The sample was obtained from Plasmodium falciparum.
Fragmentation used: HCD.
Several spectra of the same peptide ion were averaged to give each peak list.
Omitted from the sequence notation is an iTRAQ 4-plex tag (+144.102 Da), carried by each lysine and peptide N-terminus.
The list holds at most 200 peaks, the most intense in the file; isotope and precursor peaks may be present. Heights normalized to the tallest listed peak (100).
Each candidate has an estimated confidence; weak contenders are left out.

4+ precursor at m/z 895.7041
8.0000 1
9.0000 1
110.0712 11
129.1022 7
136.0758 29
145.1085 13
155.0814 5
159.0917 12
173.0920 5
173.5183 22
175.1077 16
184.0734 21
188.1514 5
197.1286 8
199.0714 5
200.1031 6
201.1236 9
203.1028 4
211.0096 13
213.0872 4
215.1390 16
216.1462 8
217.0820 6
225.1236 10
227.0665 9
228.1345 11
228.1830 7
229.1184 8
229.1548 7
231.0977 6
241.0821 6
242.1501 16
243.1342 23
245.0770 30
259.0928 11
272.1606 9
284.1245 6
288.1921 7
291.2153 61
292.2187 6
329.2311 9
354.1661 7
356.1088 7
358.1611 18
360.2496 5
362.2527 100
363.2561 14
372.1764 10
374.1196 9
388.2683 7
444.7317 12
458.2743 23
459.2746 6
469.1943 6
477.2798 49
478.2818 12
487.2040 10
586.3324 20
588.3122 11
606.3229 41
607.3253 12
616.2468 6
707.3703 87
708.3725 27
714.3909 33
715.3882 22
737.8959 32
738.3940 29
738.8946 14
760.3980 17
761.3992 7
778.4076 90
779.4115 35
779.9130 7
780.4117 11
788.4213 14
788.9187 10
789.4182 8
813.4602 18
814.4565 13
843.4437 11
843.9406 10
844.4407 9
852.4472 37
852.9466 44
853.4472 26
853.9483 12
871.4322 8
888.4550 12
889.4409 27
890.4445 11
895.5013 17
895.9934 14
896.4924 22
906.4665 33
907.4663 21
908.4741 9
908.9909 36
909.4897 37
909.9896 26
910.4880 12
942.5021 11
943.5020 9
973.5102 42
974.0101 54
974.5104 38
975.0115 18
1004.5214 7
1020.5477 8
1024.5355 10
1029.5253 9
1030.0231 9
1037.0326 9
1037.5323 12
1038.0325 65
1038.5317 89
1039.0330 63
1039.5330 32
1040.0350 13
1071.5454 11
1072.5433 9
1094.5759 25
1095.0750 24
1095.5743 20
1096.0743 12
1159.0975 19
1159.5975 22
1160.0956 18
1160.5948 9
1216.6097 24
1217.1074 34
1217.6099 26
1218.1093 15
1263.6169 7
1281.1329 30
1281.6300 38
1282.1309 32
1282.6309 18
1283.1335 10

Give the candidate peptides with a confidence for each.
ALEQQVEEMKTQLEELEDELQATEDAK
Estimated confidence: 99%

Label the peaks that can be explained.
145.1085  cleaved tag
155.0814  int(AT-18)
173.0920  int(AT)
188.1514  a1
200.1031  int(QA)
201.1236  int(VE-28)
203.1028  int(TE-28)
213.0872  int(TE-18)
215.1390  int(LE-28)
216.1462  b1
217.0820  int(ED-28)
225.1236  int(LE-18)
227.0665  int(ED-18)
228.1345  int(QV)
229.1184  int(VE)
231.0977  int(TE)
241.0821  int(EE-18)
242.1501  int(QL)
243.1342  int(LE)
245.0770  int(ED)
259.0928  int(EE)
291.2153  y1
292.2187  y1 13C
329.2311  b2
354.1661  int(LEE-18)
356.1088  int(EDE-18)
358.1611  int(VEE)
362.2527  y2
363.2561  y2 13C
372.1764  int(LEE)
374.1196  int(EDE)
444.7317  y7-18^2
458.2743  b3
459.2746  y3-18
477.2798  y3
478.2818  y3 13C
487.2040  int(ELED)
586.3324  b4
588.3122  y4-18
606.3229  y4
607.3253  y4 13C
707.3703  y5
708.3725  y5 13C
714.3909  b5
715.3882  b5 13C
737.8959  b10^2
738.3940  b10^2 13C
738.8946  b10^2 13C2
760.3980  y6-18
761.3992  y6-18 13C
778.4076  y6
779.4115  y6 13C
780.4117  y6 13C2
788.4213  b11^2
788.9187  b11^2 13C
789.4182  b11^2 13C2
813.4602  b6
814.4565  b6 13C
843.4437  b12-18^2
843.9406  b12-18^2 13C
844.4407  b12-18^2 13C2
852.4472  b12^2
852.9466  b12^2 13C
853.4472  b12^2 13C2
853.9483  b12^2 13C3
888.4550  y7-18
889.4409  y7-17
890.4445  y7-17 13C
906.4665  y7
907.4663  y7 13C
908.4741  y7 13C2
908.9909  b13^2
909.4897  b13^2 13C
909.9896  b13^2 13C2
910.4880  b13^2 13C3
942.5021  b7
943.5020  b7 13C
973.5102  b14^2
974.0101  b14^2 13C
974.5104  b14^2 13C2
975.0115  b14^2 13C3
1029.5253  b15-17^2
1030.0231  b15-17^2 13C
1038.0325  b15^2
1038.5317  b15^2 13C
1039.0330  b15^2 13C2
1039.5330  b15^2 13C3
1071.5454  b8
1072.5433  b8 13C
1094.5759  b16^2
1095.0750  b16^2 13C
1095.5743  b16^2 13C2
1096.0743  b16^2 13C3
1159.0975  b17^2
1159.5975  b17^2 13C
1160.0956  b17^2 13C2
1160.5948  b17^2 13C3
1216.6097  b18^2
1217.1074  b18^2 13C
1217.6099  b18^2 13C2
1218.1093  b18^2 13C3
1263.6169  y10
1281.1329  b19^2
1281.6300  b19^2 13C
1282.1309  b19^2 13C2
1282.6309  b19^2 13C3

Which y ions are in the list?
y1, y2, y3, y4, y5, y6, y7 and y10.

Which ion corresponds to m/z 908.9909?
m/z 908.9909 is due to b13^2, that is, the first 13 residues (ALEQQVEEMKTQL), charge 2+.